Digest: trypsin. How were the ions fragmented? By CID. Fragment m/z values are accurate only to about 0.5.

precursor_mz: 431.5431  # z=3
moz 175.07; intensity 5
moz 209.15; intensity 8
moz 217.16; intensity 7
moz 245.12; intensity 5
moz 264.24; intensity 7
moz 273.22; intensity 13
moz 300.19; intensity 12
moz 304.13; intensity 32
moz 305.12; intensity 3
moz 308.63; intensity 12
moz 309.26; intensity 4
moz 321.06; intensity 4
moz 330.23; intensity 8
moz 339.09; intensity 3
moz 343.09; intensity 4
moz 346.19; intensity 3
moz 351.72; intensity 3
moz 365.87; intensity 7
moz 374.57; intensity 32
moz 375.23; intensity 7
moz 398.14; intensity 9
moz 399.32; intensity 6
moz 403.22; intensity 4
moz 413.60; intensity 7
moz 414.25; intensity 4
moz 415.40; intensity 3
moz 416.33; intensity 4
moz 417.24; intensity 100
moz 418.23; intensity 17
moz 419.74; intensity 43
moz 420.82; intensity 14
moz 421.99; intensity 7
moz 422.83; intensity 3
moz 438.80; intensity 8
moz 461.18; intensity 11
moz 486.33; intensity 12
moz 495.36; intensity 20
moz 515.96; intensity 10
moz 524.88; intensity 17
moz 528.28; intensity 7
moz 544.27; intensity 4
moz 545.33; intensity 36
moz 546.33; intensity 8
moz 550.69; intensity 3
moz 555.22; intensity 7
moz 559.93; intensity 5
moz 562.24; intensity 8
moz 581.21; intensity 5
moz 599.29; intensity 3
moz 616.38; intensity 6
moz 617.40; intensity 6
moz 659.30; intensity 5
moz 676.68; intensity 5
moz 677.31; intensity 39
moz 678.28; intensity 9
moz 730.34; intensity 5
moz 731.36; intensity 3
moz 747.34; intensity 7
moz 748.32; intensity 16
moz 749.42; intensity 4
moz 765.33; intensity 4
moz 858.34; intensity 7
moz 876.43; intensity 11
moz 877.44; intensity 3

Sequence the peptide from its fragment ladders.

Neutral mass 1291.607 Da (precursor m/z 431.5431, 3+).

From the C-terminus, the y series, with water plus one proton (19.018) as its origin:
y1 175.07: +156.05 = R
y2 304.13: +129.06 = E
y3 417.24: +113.11 = L/I
y4 545.33: +128.09 = K/Q
y5 616.38: +71.05 = A
MH+ exceeds the last y ion by 676.23, corresponding to a stretch of undetermined residues

b series, read from the N-terminus, starting from a proton (1.007):
b2 245.12: +244.11 = a gap that fits D + E, or F + P, or L/I + M, or M(+15.99) + P (order open)
b3 346.19: +101.07 = T
b4 461.18: +114.99 = D
b5 562.24: +101.06 = T
b6 677.31: +115.07 = D
b7 748.32: +71.01 = A
b8 876.43: +128.11 = K/Q
Step from the last b ion to MH+ less water: 398.17 = a stretch of undetermined residues

The steps fix <gap 244.11>TDTDA(K/Q)LER, where a mass stands for residues that they leave open. Mass does not tell L from I, so L stands for either.

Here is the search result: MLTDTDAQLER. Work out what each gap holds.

ML weighs 244.125, for the gap of 244.11.
The peptide's calculated mass is 1291.608 Da.

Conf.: confident
What each peak is: {"175.07": "y1", "209.15": "y3^2+", "217.16": "a2", "245.12": "b2", "304.13": "y2", "308.63": "y5^2+", "330.23": "b6-18^2+", "339.09": "b6^2+", "346.19": "b3", "374.57": "b7^2+", "417.24": "y3", "418.23": "y3 isotope", "461.18": "b4", "486.33": "b9-18^2+", "495.36": "b9^2+", "515.96": "y9-18^2+", "524.88": "y9^2+", "528.28": "y4-17", "544.27": "b5-18", "545.33": "y4", "546.33": "y4 isotope", "562.24": "b5", "616.38": "y5", "659.30": "b6-18", "677.31": "b6", "678.28": "b6 isotope", "730.34": "b7-18", "748.32": "b7", "749.42": "b7 isotope", "858.34": "b8-18", "876.43": "b8", "877.44": "b8 isotope"}